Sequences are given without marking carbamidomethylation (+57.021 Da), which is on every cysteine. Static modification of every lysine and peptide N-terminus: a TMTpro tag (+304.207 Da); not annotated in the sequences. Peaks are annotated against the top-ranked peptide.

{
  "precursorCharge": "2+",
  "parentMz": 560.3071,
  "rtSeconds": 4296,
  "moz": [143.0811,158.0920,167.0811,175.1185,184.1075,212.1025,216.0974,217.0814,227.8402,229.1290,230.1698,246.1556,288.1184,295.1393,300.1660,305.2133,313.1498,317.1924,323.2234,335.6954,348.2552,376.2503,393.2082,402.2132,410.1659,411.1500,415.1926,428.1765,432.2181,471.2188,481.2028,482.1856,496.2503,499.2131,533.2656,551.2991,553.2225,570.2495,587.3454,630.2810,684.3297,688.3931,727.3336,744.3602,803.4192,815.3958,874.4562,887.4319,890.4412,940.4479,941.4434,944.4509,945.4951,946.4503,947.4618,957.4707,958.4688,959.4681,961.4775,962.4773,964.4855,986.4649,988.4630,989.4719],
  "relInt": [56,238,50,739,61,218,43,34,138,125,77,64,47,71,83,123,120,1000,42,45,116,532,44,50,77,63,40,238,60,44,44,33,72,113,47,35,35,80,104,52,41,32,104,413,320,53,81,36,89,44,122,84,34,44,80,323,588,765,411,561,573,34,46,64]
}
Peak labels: 175.12 [y1 +R], 246.16 [y2 +A], 317.19 [y3 +A], 432.22 [y4 +D], 533.27 [y5 +T], 744.36 [y7 +PN], 376.25 [b1 +A], 587.35 [b3 +PN], 688.39 [b4 +T], 803.42 [b5 +D], 874.46 [b6 +A], 945.50 [b7 +A], 158.09 [y1-NH3], 229.13 [y2-NH3], 300.17 [y3-NH3], 415.19 [y4-NH3], 630.28 [y6-NH3], 727.33 [y7-NH3], 348.26 [a1], 551.30 [prec-H2O++], 143.08 [internal AA], 184.11 [internal PN-CO], 212.10 [internal PN], 216.10 [internal NT], 217.08 [internal TD], 288.12 [internal TDA], 295.14 [internal PNT-H2O], 313.15 [internal PNT], 428.18 [internal PNTD], 499.21 [internal PNTDA], 570.25 [internal PNTDAA], 305.21 [whole tag]
Proposed peptide: APNTDAAR (99%)
Mods: only the fixed ones; Formula: C40[13C]7H79N13[15N]2O16; Theoretical neutral mass: 1118.6005 Da; Error: -0.7 ppm; Backbone bonds with an ion: 6 of 7; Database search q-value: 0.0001; From protein: Zinc finger protein 185 (ZNF185, O15231); Residues: 333-340; Observed mass: 1118.600 Da; Order not shown by the fragments: P2-N3

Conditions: The sample was obtained from Homo sapiens. Recorded for this sample: method: TMTpro 18-plex, Orbitrap HCD MS2. The proteins had been digested by trypsin. Frag. method: HCD.